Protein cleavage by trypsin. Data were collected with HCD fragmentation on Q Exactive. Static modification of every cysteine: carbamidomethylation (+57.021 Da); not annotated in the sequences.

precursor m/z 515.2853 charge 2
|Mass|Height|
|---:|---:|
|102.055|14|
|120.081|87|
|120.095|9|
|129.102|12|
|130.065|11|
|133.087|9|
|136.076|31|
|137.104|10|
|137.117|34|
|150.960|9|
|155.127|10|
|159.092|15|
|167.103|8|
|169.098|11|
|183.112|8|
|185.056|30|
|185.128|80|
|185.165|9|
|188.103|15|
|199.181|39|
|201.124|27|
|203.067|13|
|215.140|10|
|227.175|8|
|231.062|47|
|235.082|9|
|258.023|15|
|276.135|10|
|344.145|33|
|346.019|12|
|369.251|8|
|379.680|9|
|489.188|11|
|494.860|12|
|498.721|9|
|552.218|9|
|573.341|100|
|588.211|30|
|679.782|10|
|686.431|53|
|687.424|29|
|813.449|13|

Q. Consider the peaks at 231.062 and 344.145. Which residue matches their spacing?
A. The residue mass of leucine or isoleucine (L/I) is 113.084, which matches the gap of 113.083.

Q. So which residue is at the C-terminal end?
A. That is arginine (R).

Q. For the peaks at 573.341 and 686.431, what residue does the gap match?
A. Taking the difference yields 113.090, in agreement with leucine or isoleucine (L/I), residue mass 113.084.

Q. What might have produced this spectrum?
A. DDLLGFALR[+10.0083]
Conf.: high

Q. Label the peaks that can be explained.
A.
  185.128 y1
  369.251 y3
  573.341 y5
  686.431 y6
  231.062 b2
  344.145 b3
  203.067 a2
  199.181 int(LL-CO)
  227.175 int(LL)
  276.135 int(GFA)
  120.081 immonium F

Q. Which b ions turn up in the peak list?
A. b2 and b3.

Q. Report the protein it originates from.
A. Phosphoserine aminotransferase (PSAT1, Q9Y617, Homo sapiens), residues 214 to 222.

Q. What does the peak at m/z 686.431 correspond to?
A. m/z 686.431 is labelled y6, which refers to the last 6 residues (LGFALR), charge 1+.